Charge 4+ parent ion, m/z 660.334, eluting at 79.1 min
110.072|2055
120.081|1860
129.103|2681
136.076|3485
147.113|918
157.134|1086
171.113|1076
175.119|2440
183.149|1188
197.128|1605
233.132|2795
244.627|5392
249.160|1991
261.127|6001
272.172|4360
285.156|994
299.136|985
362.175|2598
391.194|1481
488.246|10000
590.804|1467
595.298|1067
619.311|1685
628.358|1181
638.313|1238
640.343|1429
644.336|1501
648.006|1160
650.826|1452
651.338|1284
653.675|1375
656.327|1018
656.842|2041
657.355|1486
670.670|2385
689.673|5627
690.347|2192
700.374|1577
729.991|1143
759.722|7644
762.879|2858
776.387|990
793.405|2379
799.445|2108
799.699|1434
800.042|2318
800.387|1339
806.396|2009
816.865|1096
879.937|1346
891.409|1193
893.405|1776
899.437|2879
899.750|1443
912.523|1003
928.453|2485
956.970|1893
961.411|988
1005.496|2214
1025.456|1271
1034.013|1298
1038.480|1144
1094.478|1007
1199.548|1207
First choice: M(+15.99)LTPLGPGPFSPDHEFRTSPPVSR - probable, 90%
Mods: oxidation on M1
Molecular formula: C118H180N32O35S
Intensity explained: 44%
Protein match: Ephrin type-A receptor 1 (EPHA1, P21709)
Observed mass: 2637.307 Da
Annotated peaks: 759.722 y21³⁺ | 261.127 b2 | 689.673 y19³⁺ | 762.879 y13²⁺ | 233.132 a2 | 362.175 b3 | 928.453 y16²⁺ | 175.119 y1 | 670.670 y18³⁺ | 793.405 y22³⁺ | 1005.496 y18²⁺ | 110.072 imm H | 656.842 y11²⁺ | 806.396 y14²⁺ | 956.970 y17²⁺ | 120.081 imm F | 619.311 y16³⁺ | 197.128 b2-CH4SO | 644.336 p-CH4SO⁴⁺ | 879.937 y15²⁺ | 1034.013 y19²⁺ | 638.313 y17³⁺ | 171.113 LG internal

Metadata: The sample was taken from Homo sapiens. The sample: material: cultured breast cancer cells; fraction: 01. Digested with trypsin. The technique used to fragment the peptides was HCD.